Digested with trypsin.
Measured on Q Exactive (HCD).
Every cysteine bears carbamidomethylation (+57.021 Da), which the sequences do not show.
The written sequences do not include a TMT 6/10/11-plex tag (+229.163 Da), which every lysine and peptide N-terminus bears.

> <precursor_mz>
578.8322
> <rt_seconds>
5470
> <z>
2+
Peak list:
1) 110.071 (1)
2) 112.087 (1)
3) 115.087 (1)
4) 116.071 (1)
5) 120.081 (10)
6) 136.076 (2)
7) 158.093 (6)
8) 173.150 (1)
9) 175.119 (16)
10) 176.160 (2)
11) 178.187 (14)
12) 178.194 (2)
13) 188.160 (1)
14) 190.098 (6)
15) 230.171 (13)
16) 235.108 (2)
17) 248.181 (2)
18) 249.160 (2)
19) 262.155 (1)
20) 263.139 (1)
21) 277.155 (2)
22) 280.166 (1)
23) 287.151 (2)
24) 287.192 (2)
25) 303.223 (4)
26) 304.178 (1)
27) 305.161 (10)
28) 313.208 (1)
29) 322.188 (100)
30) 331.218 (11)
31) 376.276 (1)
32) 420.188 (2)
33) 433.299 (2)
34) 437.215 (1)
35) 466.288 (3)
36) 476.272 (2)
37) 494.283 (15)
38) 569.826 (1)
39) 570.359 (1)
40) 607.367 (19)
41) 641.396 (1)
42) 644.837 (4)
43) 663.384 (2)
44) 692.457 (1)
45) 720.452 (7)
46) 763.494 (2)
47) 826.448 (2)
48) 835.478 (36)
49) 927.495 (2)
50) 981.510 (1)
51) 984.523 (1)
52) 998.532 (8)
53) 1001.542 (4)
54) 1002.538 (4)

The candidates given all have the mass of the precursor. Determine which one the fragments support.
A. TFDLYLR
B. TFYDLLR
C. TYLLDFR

Candidate C: TYLLDFR.

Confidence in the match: secure, 99%
Ions assigned: y1 175.12, y2 322.19, y3 437.22, y5 663.38, y6 826.45, b1 331.22, b2 494.28, b3 607.37, b4 720.45, b5 835.48, y1-NH3 158.09, y2-H2O 304.18, y2-NH3 305.16, y3-NH3 420.19, b2-H2O 476.27, a1 303.22, a2 466.29, a4 692.46, prec-H2O^2 569.83, int(YL-CO) 249.16, int(YL) 277.16, imm R-NH3 112.09, imm F 120.08, imm Y 136.08, intact tag 230.17